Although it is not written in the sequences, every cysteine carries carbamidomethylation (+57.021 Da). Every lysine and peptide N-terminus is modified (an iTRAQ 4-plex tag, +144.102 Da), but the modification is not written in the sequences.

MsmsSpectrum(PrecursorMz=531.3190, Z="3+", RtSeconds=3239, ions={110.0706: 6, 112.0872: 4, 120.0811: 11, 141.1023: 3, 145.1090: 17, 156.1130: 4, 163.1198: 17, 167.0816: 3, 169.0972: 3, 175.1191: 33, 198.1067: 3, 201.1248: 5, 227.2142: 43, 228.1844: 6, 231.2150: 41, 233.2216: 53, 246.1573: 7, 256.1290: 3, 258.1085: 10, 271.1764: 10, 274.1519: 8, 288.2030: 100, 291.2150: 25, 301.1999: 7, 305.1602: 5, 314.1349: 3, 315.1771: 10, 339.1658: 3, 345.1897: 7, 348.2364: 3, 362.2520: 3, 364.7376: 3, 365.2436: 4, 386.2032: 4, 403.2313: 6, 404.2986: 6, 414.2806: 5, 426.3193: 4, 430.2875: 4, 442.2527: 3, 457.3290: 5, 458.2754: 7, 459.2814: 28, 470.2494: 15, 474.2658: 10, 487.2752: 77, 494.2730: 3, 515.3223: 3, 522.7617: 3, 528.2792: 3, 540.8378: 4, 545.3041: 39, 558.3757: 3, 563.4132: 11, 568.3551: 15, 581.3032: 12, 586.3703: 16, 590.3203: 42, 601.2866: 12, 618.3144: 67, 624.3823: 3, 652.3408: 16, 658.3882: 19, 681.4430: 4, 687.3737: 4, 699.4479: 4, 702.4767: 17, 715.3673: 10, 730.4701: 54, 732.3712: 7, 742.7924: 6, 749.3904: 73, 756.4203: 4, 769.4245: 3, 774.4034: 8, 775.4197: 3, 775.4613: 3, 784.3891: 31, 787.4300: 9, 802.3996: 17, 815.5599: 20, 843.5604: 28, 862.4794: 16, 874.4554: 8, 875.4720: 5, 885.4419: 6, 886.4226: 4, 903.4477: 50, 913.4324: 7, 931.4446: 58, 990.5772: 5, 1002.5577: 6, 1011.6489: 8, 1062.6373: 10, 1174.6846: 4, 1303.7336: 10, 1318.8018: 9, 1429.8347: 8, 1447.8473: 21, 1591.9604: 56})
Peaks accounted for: 175.1191 -> y1; 494.2730 -> y4; 581.3032 -> y5; 652.3408 -> y6; 749.3904 -> y7; 862.4794 -> y8; 624.3823 -> y10^2; 1318.8018 -> y11; 274.1519 -> b1; 345.1897 -> b2; 458.2754 -> b3; 730.4701 -> b4; 843.5604 -> b5; 1011.6489 -> b7; 305.1602 -> y2-NH3; 732.3712 -> y7-NH3; 540.8378 -> b8-H2O^2; 246.1573 -> a1; 702.4767 -> a4; 815.5599 -> a5; 256.1290 -> int PAS; 457.3290 -> int ALK; 112.0872 -> immonium R-NH3; 120.0811 -> immonium F; 145.1090 -> intact tag
Proposed peptide: EALKLPASTAFR, high, 99%
Error: +0.9 ppm; Bonds covered: 9 of 11
Likely interfering peptide: RGEMPSEIAADLR [z=3] - 288.2030 -> y2; 403.2313 -> y3; 474.2658 -> y4; 487.2752 -> b3; 545.3041 -> y5; 618.3144 -> b4; 658.3882 -> y6; 715.3673 -> b5; 787.4300 -> y7; 802.3996 -> b6; 931.4446 -> b7

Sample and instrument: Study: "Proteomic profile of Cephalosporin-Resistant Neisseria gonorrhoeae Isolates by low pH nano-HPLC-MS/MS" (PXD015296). This sample is of Neisseria gonorrhoeae origin. Experimental condition: material: cells; medium: GC agar; time: 20 h growth; extract: whole-cell lysate, tryptic peptides; itraq channels: reference strain ATCC 49226 (114) and three cephalosporin-resistant clinical isolates (115, 116, 117). Protein cleavage by trypsin. MS/MS acquired on Q Exactive.